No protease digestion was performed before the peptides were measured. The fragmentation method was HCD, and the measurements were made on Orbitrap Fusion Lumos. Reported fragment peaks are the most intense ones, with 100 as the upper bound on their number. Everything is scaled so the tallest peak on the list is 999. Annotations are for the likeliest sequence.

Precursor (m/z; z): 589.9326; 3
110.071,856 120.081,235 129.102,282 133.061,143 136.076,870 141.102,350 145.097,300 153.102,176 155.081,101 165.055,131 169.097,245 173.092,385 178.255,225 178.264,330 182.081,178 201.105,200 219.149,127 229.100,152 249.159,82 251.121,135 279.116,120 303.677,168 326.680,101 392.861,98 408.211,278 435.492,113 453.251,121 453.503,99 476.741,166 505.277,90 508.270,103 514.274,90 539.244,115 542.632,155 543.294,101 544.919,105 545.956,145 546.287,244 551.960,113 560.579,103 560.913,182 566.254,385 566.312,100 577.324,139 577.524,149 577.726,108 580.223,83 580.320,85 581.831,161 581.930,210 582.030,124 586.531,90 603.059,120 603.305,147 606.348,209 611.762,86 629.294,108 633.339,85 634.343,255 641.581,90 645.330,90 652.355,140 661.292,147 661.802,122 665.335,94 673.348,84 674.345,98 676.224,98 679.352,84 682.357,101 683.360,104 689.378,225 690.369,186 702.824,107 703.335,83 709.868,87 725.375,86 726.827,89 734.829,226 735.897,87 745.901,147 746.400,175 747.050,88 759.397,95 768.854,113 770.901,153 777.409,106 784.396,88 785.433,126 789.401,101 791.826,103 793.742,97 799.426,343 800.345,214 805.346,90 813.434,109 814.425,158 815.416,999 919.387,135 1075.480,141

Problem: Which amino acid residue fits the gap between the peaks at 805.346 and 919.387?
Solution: A gap of 114.041 fits asparagine (N), residue mass 114.043.

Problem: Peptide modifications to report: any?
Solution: Yes, record oxidation on M6.

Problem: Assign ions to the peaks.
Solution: y1 +N at 133.061, y4 +KYD at 539.244, y6 +HE at 805.346, y7 +N at 919.387, y9 +GV at 1075.480, y10 2+ +M(+15.99) at 611.762, y11 2+ +V at 661.292, y12 2+ +F at 734.829, y13 2+ +M at 800.345, y14 3+ +P at 566.254, b2 +AP at 169.097, y11-CH4SO 2+ at 629.294, a2 at 141.102, immonium H at 110.071, immonium F at 120.081, immonium Y at 136.076

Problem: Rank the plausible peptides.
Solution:
* APMFVM(+15.99)GVNHEKYDN, secure, 99%